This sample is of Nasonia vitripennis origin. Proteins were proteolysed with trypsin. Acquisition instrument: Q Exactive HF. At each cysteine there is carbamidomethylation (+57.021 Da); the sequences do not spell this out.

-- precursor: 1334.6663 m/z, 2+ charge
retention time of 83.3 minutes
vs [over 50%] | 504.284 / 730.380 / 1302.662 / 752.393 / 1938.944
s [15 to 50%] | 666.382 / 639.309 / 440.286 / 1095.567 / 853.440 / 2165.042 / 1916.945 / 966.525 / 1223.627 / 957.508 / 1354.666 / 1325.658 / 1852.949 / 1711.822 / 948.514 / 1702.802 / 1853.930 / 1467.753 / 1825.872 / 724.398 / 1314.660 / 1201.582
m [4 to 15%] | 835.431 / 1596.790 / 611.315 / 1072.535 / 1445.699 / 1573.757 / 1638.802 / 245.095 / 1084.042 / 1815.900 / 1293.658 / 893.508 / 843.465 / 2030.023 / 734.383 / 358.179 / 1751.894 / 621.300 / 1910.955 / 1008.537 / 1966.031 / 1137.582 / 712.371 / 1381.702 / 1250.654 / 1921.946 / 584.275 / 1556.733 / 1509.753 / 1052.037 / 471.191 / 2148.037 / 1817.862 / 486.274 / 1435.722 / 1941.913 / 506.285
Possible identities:
#1 TTGLEHLTLEQMLEDNLPEPM[+15.9949]LK | 0.99
Modifications: oxidation on M21 | Chemical formula: C115H190N28O40S2 | Theoretical neutral mass: 2667.3136 Da | Error: +1.7 ppm | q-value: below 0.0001 | Observed mass: 2667.318 Da | Order not fixed by the main ion series: T1-E5, P18-E19, P20-K23
Explained peaks: int. PM[+15.9949] (245.095) | int. PM[+15.9949]L (358.179) | y4-CH4SO (440.286) | int. PEPM[+15.9949] (471.191) | y4-H2O (486.274) | y4 (504.284) | int. PEPM[+15.9949]L (584.275) | a6 (611.315) | b6-H2O (621.300) | b6 (639.309) | y6-CH4SO (666.382) | y6-H2O (712.371) | a7 (724.398) | y6 (730.380) | b13^2 (734.383) | b7 (752.393) | b8-H2O (835.431) | y7 (843.465) | b8 (853.440) | y8-CH4SO (893.508) | b9-H2O (948.514) | y8 (957.508) | b9 (966.525) | y9-CH4SO (1008.537) | y18-CH4SO^2 (1052.037) | y9 (1072.535) | y18^2 (1084.042) | b10 (1095.567) | y10-CH4SO (1137.582) | y10 (1201.582) | b11 (1223.627) | precursor-CH4SO^2 (1302.662) | y11 (1314.660) | precursor-H2O^2 (1325.658) | b12 (1354.666) | y12-CH4SO (1381.702) | y12 (1445.699) | b13 (1467.753) | y13-CH4SO (1509.753) | y13-NH3 (1556.733) | y13 (1573.757) | b14 (1596.790) | y14-CH4SO (1638.802) | y14 (1702.802) | b15 (1711.822) | y15-CH4SO (1751.894) | y15 (1815.900) | b16 (1825.872) | a17 (1910.955) | y16 (1916.945) | b17 (1938.944) | y17-CH4SO (1966.031) | y17 (2030.023) | b19 (2165.042)